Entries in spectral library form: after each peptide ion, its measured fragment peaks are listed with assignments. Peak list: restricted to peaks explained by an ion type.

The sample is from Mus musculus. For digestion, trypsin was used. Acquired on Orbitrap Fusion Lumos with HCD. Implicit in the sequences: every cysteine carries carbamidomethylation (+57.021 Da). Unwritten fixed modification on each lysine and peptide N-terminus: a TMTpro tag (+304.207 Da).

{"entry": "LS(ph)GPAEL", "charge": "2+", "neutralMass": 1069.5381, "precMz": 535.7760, "ions": {"169.097": [2, "internal PA"], "243.134": [18, "y2-H2O"], "298.140": [3, "internal PAE"], "305.214": [5, "tag ion"], "390.304": [2, "a1"], "418.298": [6, "b1"], "487.320": [5, "b2-H3PO4"], "544.341": [100, "b3-H3PO4"], "641.393": [2, "b4-H3PO4"], "642.317": [15, "b3"], "712.431": [27, "b5-H3PO4"], "782.412": [2, "a5"], "810.407": [5, "b5"], "841.474": [9, "b6-H3PO4"]}}
How sure: high, 99%

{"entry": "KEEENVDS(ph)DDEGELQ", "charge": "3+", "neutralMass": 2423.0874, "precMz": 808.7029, "ions": {"147.077": [100, "y1"], "187.071": [9, "internal EG"], "241.082": [16, "internal EE-H2O"], "243.134": [13, "y2-NH3"], "245.077": [6, "internal DE"], "259.093": [10, "internal EE"], "260.161": [46, "y2"], "305.215": [29, "tag ion"], "369.262": [8, "b1++"], "433.783": [10, "b2++"], "498.305": [16, "b3++"], "562.826": [18, "b4++"], "619.847": [77, "b5++"], "669.381": [39, "b6++"], "726.894": [24, "b7++"], "737.516": [9, "b1"], "818.917": [18, "b9-H3PO4++"], "876.431": [37, "b10-H3PO4++"], "925.422": [7, "b10++"], "940.953": [14, "b11-H3PO4++"], "969.463": [22, "b12-H3PO4++"], "1033.984": [10, "b13-H3PO4++"], "1238.686": [6, "b5"]}}
How sure: high, 99%